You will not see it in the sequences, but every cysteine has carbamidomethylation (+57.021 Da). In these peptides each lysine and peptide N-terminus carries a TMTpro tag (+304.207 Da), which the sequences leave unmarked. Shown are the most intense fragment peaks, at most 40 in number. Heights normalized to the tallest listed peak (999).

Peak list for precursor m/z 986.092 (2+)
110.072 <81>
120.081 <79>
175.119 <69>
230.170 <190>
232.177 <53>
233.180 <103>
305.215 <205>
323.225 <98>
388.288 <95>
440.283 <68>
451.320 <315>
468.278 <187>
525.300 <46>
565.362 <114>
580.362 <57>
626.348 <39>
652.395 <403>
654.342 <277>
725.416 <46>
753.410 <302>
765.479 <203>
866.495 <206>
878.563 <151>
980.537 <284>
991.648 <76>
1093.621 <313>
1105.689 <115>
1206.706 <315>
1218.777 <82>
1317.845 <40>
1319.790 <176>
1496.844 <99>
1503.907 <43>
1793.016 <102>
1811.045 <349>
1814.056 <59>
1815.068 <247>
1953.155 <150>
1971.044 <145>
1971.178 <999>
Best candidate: YGEVLNLLISNK, very strong, 99%
PTMs: only the fixed ones | Intensity explained: 72% | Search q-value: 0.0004 | Protein: DnaJ homolog subfamily C member 17 (DNAJC17, A0A9F2QY00) | Protein positions: 201-212 | Order not shown by the fragments: none
Annotation: 451.320 y1, 565.362 y2, 652.395 y3, 765.479 y4, 878.563 y5, 991.648 y6, 1105.689 y7, 1218.777 y8, 1317.845 y9, 1503.907 y11, 468.278 b1, 525.300 b2, 654.342 b3, 753.410 b4, 866.495 b5, 980.537 b6, 1093.621 b7, 1206.706 b8, 1319.790 b9, 440.283 a1, 626.348 a3, 725.416 a4, 1971.178 precursor, 305.215 cleaved tag

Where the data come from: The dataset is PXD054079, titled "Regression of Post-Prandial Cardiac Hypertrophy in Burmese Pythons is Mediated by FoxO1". The sample analysed here came from Python bivittatus. Sample details: material: heart ventricle tissue; mixed: pooled feeding timepoints (TMT multiplex). The proteins were cleaved with trypsin. Spectra from Q Exactive HF-X. The software merged each recognised isotope cluster into one peak at charge 1.